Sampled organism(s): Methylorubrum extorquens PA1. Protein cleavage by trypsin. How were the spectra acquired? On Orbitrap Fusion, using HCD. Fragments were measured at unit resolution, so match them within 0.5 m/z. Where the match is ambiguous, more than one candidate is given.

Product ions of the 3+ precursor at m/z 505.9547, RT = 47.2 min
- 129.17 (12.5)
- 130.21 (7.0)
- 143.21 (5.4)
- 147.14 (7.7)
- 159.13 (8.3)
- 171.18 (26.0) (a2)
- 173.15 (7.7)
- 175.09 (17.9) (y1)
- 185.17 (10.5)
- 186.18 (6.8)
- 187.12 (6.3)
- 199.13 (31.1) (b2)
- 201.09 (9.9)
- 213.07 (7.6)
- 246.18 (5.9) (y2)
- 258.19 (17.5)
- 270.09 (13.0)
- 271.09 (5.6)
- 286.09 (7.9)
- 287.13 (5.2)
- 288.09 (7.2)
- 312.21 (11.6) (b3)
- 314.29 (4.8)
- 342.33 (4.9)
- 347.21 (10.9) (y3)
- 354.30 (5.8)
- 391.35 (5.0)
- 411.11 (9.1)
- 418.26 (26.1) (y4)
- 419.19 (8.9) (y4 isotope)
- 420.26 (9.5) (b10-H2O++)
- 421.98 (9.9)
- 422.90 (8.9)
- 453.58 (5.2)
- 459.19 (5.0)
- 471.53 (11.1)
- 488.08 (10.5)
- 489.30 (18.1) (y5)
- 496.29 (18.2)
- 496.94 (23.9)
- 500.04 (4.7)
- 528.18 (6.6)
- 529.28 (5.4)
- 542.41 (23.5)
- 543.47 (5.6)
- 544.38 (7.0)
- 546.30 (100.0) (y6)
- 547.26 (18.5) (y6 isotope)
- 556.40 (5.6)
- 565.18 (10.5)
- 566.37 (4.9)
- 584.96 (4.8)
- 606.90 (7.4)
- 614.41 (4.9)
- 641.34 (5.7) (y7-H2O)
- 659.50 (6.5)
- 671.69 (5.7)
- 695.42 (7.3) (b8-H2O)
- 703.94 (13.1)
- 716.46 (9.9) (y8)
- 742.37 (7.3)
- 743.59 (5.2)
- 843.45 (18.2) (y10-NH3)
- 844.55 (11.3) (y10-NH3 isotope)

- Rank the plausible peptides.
  VVIVTGSGSGIGAATAR
Confidence: 99%
Runners-up: n/a

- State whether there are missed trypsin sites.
  No, none.

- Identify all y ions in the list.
  y1, y2, y3, y4, y5, y6 and y8.

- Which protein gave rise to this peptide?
  SDR family oxidoreductase (KEC54_07635, A0AAX3WIL1), residues 8 to 24; it is shared, with other genes numbering 1.